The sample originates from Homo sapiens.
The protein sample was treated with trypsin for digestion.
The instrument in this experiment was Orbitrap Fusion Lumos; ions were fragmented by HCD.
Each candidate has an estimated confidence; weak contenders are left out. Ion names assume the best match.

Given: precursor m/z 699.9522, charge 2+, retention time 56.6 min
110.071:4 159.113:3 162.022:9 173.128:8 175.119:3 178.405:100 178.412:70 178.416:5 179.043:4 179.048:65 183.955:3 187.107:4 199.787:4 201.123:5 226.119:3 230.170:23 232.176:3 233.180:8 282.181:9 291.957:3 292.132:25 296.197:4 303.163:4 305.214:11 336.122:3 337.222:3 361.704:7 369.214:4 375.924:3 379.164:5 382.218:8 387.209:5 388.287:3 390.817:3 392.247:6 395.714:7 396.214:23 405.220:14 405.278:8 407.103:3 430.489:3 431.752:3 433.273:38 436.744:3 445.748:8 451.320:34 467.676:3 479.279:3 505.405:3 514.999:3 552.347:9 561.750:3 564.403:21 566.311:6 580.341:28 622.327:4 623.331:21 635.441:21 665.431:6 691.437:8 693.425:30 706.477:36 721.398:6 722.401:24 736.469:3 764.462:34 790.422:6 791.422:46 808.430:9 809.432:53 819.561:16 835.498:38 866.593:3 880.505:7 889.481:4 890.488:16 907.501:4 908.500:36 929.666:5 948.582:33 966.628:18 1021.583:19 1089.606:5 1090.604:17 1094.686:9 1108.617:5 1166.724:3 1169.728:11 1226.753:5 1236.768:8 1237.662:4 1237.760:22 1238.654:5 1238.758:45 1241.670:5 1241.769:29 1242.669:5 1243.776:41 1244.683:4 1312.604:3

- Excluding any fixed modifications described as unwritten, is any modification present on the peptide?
  Yes, specifically a TMTpro tag on the N-terminus and a TMTpro tag on K7.

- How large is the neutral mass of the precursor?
  1397.890 Da, obtained as 2 × (m/z − 1.00728).

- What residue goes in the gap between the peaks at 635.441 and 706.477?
  Between the peaks lies a gap of 71.036, matching alanine (A), for which the residue mass is 71.037.

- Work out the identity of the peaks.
  451.320 -> y1+, 564.403 -> y2+, 635.441 -> y3+, 706.477 -> y4+, 819.561 -> y5+, 966.628 -> y6+, 433.273 -> b1+, 580.341 -> b2+, 693.425 -> b3+, 764.462 -> b4+, 835.498 -> b5+, 948.582 -> b6+, 405.278 -> a1+, 552.347 -> a2+, 665.431 -> a3+, 736.469 -> a4+, 691.437 -> precursor-NH3++, 305.214 -> cleaved tag

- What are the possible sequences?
  (tmtpro)-QFIAAIK(tmtpro) - firm, 99%

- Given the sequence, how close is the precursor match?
  The theoretical value, m/z 699.9519, yields a relative error of +0.5 ppm.